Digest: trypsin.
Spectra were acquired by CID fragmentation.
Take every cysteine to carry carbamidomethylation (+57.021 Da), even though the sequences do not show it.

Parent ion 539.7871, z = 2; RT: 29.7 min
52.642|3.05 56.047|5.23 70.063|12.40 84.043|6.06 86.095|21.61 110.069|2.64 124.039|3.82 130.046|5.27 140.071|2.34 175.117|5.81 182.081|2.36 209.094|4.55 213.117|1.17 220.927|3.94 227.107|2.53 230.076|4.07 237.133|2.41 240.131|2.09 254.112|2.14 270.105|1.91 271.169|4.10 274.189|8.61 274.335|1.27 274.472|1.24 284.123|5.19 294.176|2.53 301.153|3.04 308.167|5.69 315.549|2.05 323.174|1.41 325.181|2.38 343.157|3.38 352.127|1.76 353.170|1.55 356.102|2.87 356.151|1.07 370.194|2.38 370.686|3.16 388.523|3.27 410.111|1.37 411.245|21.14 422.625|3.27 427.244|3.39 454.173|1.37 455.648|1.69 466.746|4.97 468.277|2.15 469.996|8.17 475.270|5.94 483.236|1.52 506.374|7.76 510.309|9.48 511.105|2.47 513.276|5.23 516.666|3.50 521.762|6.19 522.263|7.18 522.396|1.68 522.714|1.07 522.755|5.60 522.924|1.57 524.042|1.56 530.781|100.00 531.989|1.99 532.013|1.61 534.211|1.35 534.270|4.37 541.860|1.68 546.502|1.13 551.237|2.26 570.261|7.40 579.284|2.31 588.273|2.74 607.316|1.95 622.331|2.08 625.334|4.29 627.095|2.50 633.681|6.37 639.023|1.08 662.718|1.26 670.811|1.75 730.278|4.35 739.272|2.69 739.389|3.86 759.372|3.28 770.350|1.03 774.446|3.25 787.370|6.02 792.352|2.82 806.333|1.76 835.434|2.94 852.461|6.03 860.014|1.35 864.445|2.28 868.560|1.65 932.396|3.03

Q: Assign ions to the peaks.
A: 175.117: y1+ +R, 274.189: y2+ +V, 411.245: y3+ +H, 510.309: y4+ +V, 625.334: y5+ +D, 739.389: y6+ +N, 370.194: y6++, 852.461: y7+ +L, 475.270: y8++ +P, 835.434: y7-NH3+, 466.746: y8-NH3++, 209.094: b2-H2O+, 551.237: b5-H2O+, 787.370: b7-H2O+, 530.781: parent-H2O++, 230.076: int(ND), 237.133: int(VH), 70.063: imm(P), 86.095: imm(L/I), 110.069: imm(H)

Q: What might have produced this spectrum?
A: EPLNDVHVR
ID confidence: 0.99